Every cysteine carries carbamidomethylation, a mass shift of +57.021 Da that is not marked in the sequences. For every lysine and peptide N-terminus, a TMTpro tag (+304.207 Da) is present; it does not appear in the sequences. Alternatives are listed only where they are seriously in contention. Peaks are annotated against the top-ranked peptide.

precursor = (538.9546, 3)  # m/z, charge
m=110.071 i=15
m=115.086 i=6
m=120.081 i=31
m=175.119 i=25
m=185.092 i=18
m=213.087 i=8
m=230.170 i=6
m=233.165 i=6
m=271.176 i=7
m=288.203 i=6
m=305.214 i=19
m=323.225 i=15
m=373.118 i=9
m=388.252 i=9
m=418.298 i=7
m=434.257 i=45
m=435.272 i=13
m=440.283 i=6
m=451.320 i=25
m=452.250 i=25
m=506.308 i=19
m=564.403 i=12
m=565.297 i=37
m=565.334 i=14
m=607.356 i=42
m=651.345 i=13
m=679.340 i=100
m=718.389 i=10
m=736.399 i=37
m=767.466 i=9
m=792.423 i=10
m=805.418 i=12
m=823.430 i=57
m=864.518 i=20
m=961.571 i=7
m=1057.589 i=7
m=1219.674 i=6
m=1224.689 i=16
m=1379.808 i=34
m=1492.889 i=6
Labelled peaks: 120.081: immonium F; 175.119: y1; 271.176: y2-NH3; 288.203: y2; 305.214: cleaved tag; 434.257: b1; 435.272: y3; 506.308: y4; 565.297: b2; 607.356: y5; 651.345: a3; 679.340: b3; 718.389: y6-H2O; 736.399: y6; 792.423: b4; 805.418: y7-H2O; 823.430: y7
Possible identities: {"EMNLSETAFIR": "99%"}
PTMs: only the fixed ones
Calculated monoisotopic mass: 1613.8408 Da
Precursor mass error: +0.7 ppm
Bond coverage: 10 of 10

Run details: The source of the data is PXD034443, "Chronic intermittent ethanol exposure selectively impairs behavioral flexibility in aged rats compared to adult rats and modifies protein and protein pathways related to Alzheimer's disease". Sample from Rattus norvegicus. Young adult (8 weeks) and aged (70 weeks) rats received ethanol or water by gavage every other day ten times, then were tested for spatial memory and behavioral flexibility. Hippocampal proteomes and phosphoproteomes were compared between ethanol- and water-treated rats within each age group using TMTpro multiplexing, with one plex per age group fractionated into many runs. Conditions of this sample: material: hippocampus; time: young adult (8 weeks old at start); tmt mix: ethanol gavage and water gavage rats; fraction: 23. Cleaved with trypsin. These spectra were measured on Q Exactive HF.